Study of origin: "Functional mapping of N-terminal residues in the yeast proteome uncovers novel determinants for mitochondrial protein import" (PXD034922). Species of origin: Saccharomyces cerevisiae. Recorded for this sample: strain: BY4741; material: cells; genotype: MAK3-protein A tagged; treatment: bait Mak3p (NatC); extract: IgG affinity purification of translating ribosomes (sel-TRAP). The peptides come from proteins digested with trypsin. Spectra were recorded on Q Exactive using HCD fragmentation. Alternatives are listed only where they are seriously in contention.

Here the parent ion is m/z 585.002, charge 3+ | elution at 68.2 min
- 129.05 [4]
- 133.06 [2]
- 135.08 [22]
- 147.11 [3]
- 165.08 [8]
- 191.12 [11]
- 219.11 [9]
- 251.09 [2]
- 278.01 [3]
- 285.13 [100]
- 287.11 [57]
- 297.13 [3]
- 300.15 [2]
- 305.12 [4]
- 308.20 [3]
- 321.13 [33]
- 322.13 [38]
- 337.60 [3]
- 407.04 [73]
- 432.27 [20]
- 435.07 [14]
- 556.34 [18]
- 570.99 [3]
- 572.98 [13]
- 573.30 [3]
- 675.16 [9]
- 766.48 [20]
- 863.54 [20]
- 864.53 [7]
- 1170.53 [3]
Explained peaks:
- 147.11: y1
- 191.12: a2
- 219.11: b2
- 300.15: internal ALD
- 308.20: internal PPL
- 432.27: y8++
- 556.34: y5
- 573.30: b6-H2O
- 766.48: y7
- 863.54: y8
Hits:
1) AFLSTALDAPPLPALQK, 90%
Calculated mass: 1751.9822 Da; Share of listed intensity explained: 21%; Bond coverage: 5 of 16; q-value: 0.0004; Source protein: Putative ATP-dependent RNA helicase YLR419W (YLR419W, Q06698); Location: 1026-1042; Species: Saccharomyces cerevisiae; Order not shown by the fragments: A1-F2, L3-A9, P11-L12, P13-Q16